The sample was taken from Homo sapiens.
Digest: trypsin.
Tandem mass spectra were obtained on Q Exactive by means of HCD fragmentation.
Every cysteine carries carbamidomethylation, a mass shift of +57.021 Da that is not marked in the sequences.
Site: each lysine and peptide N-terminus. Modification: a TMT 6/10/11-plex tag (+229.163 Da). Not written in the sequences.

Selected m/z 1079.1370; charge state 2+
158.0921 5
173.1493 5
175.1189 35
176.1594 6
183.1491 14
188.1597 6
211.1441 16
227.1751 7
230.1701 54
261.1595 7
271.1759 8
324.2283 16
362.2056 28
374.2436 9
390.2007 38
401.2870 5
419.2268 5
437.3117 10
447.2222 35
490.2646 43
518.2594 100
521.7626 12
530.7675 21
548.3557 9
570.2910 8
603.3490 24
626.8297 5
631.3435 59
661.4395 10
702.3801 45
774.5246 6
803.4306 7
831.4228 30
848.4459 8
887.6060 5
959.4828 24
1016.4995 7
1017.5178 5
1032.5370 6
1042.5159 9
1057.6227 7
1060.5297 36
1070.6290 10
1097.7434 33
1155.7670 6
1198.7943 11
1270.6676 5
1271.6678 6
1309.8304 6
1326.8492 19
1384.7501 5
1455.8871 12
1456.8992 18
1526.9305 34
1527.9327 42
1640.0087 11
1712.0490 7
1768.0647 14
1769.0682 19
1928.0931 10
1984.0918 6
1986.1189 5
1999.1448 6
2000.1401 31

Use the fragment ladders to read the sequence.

With m/z 1079.1370 and charge 2+, the precursor has a neutral mass of 2156.259 Da.

y ladder (C-terminus first), start = water + proton (19.018):
y1 175.1189: +156.1011 = R
y3 401.2870: +226.1681 = a gap consistent with L/I + L/I
y4 548.3557: +147.0687 = F
y5 661.4395: +113.0838 = L/I
y6 774.5246: +113.0851 = L/I
y7 887.6060: +113.0814 = L/I
y9 1097.7434: +210.1374 = possibly L/I + P (order not shown)
y10 1198.7943: +101.0509 = T
y11 1326.8492: +128.0549 = Q
y12 1455.8871: +129.0379 = E
y13 1526.9305: +71.0434 = A
y14 1640.0087: +113.0782 = L/I
y 1768.0647: +128.0560 = possibly Q, or A + G (order not shown)
From the final y ion to the whole peptide (MH+): 389.20 = C(+57.02) with the terminal +229.16

Series: b; read from: N-terminus; start: a proton (1.007):
b1 390.2007: +389.1934 = C(+57.02) with the terminal +229.16
b2 447.2222: +57.0215 = G
b3 518.2594: +71.0372 = A
b4 631.3435: +113.0841 = L/I
b5 702.3801: +71.0366 = A
b6 831.4228: +129.0427 = E
b7 959.4828: +128.0600 = Q
b8 1060.5297: +101.0469 = T
b10 1270.6676: +210.1379 = possibly L/I + P (order not shown)

These singly charged ions give only part of the sequence: CGALAEQT<gap 210.1379>LLLF<gap 226.1681>R. Mass does not tell L from I, so L stands for either.

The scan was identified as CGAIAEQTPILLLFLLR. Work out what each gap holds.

The gap of 210.1379 is PI, calculated 210.137.
The gap of 226.1681 is LL, calculated 226.168.
Calculated mass 2156.259 Da; observed 2156.259 Da.

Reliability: secure
What each peak is: b3 at 518.2594 | b4 at 631.3435 | tag ion at 230.1701 | b5 at 702.3801 | a3 at 490.2646 | y13 isotope at 1527.9327 | b1 at 390.2007 | b8 at 1060.5297 | b2 at 447.2222 | y1 at 175.1189 | y13 at 1526.9305 | y9 at 1097.7434 | b6 at 831.4228 | a1 at 362.2056 | b7 at 959.4828 | a4 at 603.3490 | y16 isotope at 1769.0682 | y11 at 1326.8492 | y12 isotope at 1456.8992 | internal PIL at 324.2283 | internal PI at 211.1441 | internal PI-CO at 183.1491 | y16 at 1768.0647 | y12 at 1455.8871 | y10 at 1198.7943 | y14 at 1640.0087 | internal PILL at 437.3117 | precursor-NH3++ at 1070.6290 | y5 at 661.4395 | b8-H2O at 1042.5159 | y4 at 548.3557 | internal LLF at 374.2436 | y2-NH3 at 271.1759 | internal IL at 227.1751 | internal LF at 261.1595 | a6 at 803.4306 | y6 at 774.5246 | b10 isotope at 1271.6678 | a8 at 1032.5370 | y11-NH3 at 1309.8304 | y1-NH3 at 158.0921 | a2 at 419.2268 | y3 at 401.2870 | b10 at 1270.6676 | y7 at 887.6060